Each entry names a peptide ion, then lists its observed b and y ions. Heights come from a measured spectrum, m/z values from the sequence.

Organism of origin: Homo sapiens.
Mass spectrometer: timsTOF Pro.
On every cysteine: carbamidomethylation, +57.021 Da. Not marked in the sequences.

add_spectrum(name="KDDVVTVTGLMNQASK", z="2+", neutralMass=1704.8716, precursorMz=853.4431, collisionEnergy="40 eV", msms=[(557.293,91,"b5"),(678.324,100,"y6"),(848.429,75,"y8"),(949.477,98,"y9"),(1028.562,78,"b10"),(1149.593,74,"y11"),(1401.704,13,"b13")])

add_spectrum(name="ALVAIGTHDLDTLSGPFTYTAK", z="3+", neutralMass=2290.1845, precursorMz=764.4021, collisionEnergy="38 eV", msms=[(284.197,86,"b3"),(319.198,42,"y3"),(355.234,52,"b4"),(414.219,42,"y7++"),(439.740,52,"b9++"),(482.261,37,"y4"),(486.245,35,"y9++"),(525.340,71,"b6"),(553.796,41,"b11++"),(583.309,85,"y5"),(604.320,50,"b12++"),(707.367,40,"y13++"),(730.377,32,"y6"),(763.446,29,"b8"),(764.880,100,"y14++"),(827.430,61,"y7"),(833.410,55,"y15++"),(878.473,44,"b9"),(883.933,48,"y16++"),(884.451,79,"y8"),(968.986,52,"y18++"),(971.483,37,"y9"),(1004.505,34,"y19++"),(1037.528,51,"b20++"),(1054.039,56,"y20++"),(1084.567,24,"y10"),(1106.584,48,"b11"),(1110.581,64,"y21++"),(1185.615,28,"y11"),(1207.632,29,"b12"),(1300.642,36,"y12"),(1407.748,31,"b14")])

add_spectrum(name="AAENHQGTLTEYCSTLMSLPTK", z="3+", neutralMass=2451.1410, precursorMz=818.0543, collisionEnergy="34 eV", msms=[(345.213,45,"y3"),(458.297,40,"y4"),(545.329,40,"y5"),(569.286,74,"y10++"),(576.768,79,"b11++"),(650.817,44,"y11++"),(658.299,5,"b12++"),(676.370,55,"y6"),(738.315,45,"b13++"),(789.454,24,"y7"),(809.354,63,"b8"),(822.405,29,"y14++"),(888.896,59,"b16++"),(922.438,64,"b9"),(965.468,45,"y17++"),(977.534,100,"y9"),(1023.485,14,"b10"),(1137.564,54,"y10"),(1152.528,45,"b11"),(1153.525,58,"b21++"),(1155.541,24,"y20++"),(1300.628,49,"y11"),(1315.591,33,"b12"),(1530.718,15,"y13")])

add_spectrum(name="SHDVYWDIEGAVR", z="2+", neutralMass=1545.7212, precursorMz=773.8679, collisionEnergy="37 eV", msms=[(225.098,67,"b2"),(340.125,100,"b3"),(402.246,92,"y4"),(439.194,78,"b4"),(531.289,20,"y5"),(602.257,42,"b5"),(644.373,58,"y6"),(759.400,57,"y7"),(788.336,68,"b6"),(903.363,42,"b7"),(945.479,37,"y8"),(1016.447,20,"b8"),(1108.542,54,"y9"),(1207.611,37,"y10"),(1322.638,40,"y11")])

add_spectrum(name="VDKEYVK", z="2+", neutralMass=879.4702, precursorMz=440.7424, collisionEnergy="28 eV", msms=[(343.198,74,"b3"),(409.245,69,"y3"),(538.287,29,"y4"),(635.304,46,"b5"),(666.382,59,"y5"),(734.372,13,"b6"),(781.409,100,"y6")])

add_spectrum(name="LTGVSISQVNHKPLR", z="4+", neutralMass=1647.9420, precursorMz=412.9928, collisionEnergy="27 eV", msms=[(288.203,55,"y2"),(382.730,73,"y6++"),(385.256,70,"y3"),(496.293,100,"y8++"),(513.351,49,"y4"),(539.809,56,"y9++"),(650.410,78,"y5"),(764.453,23,"y6"),(863.521,30,"y7"),(991.580,60,"y8"),(1078.612,21,"y9")])

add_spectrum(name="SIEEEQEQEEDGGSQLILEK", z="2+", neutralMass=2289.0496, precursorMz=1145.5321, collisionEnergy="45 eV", msms=[(389.239,84,"y3"),(459.209,78,"b4"),(502.324,36,"y4"),(588.251,65,"b5"),(615.408,68,"y5"),(716.310,12,"b6"),(743.466,82,"y6"),(845.352,65,"b7"),(944.541,100,"y9"),(973.411,57,"b8"),(1059.568,59,"y10"),(1102.453,80,"b9"),(1188.611,56,"y11"),(1317.653,46,"y12")])

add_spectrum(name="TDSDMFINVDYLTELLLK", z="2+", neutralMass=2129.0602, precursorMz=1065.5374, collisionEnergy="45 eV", msms=[(486.365,68,"y4"),(550.181,98,"b5"),(697.250,79,"b6"),(716.455,66,"y6"),(810.334,81,"b7"),(829.539,66,"y7"),(992.603,97,"y8"),(1107.630,100,"y9"),(1138.472,70,"b10"),(1320.741,47,"y11"),(1433.825,90,"y12")])

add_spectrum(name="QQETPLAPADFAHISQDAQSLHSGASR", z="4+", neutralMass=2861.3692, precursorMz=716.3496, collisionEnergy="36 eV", msms=[(307.654,100,"y6++"),(333.188,99,"y3"),(390.210,42,"y4"),(477.242,59,"y5"),(584.267,51,"b5"),(614.300,33,"y6"),(672.319,78,"y13++"),(697.352,34,"b6"),(727.385,68,"y7"),(728.861,78,"y14++"),(768.389,47,"b7"),(797.390,47,"y15++"),(814.417,72,"y8"),(832.909,58,"y16++"),(906.443,66,"y17++"),(925.439,71,"b17++"),(1013.512,34,"y10"),(1048.001,65,"y20++"),(1083.520,59,"y21++"),(1256.598,34,"y12"),(1343.630,67,"y13")])

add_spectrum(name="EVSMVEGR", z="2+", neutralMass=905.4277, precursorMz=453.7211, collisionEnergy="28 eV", msms=[(229.118,62,"b2"),(361.183,42,"y3"),(460.251,38,"y4"),(591.292,49,"y5"),(675.302,27,"b6"),(678.324,100,"y6"),(732.323,44,"b7"),(777.392,28,"y7")])

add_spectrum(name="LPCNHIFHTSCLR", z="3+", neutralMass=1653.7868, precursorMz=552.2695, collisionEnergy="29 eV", msms=[(371.175,46,"b3"),(448.234,39,"y3"),(535.266,13,"y4"),(604.287,38,"b10++"),(622.277,56,"b5"),(636.313,100,"y5"),(642.817,64,"y10++"),(722.832,56,"y11++"),(735.361,76,"b6"),(771.359,77,"y12++"),(773.372,50,"y6"),(882.429,49,"b7"),(920.441,64,"y7"),(1033.525,44,"y8")])

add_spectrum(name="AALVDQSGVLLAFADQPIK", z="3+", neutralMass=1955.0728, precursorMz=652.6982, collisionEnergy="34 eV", msms=[(357.250,59,"y3"),(485.308,68,"y4"),(600.335,100,"y5"),(671.372,74,"y6"),(742.373,59,"b8"),(818.441,41,"y7"),(841.441,41,"b9"),(889.478,44,"y8"),(954.525,47,"b10"),(1002.562,52,"y9"),(1115.646,39,"y10"),(1214.714,56,"y11")])

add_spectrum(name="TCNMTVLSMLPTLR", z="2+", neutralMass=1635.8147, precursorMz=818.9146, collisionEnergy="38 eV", msms=[(262.086,100,"b2"),(376.129,60,"b3"),(486.303,40,"y4"),(507.169,28,"b4"),(599.388,40,"y5"),(608.217,38,"b5"),(707.285,26,"b6"),(730.428,36,"y6"),(817.460,37,"y7"),(820.369,33,"b7"),(930.544,36,"y8"),(1029.613,24,"y9"),(1130.660,10,"y10")])

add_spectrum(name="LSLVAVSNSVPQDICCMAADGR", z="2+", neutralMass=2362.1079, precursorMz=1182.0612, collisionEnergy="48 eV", msms=[(232.140,100,"y2"),(583.381,23,"b6"),(670.413,56,"b7"),(940.343,42,"y8"),(970.557,5,"b10"),(1393.566,34,"y12")])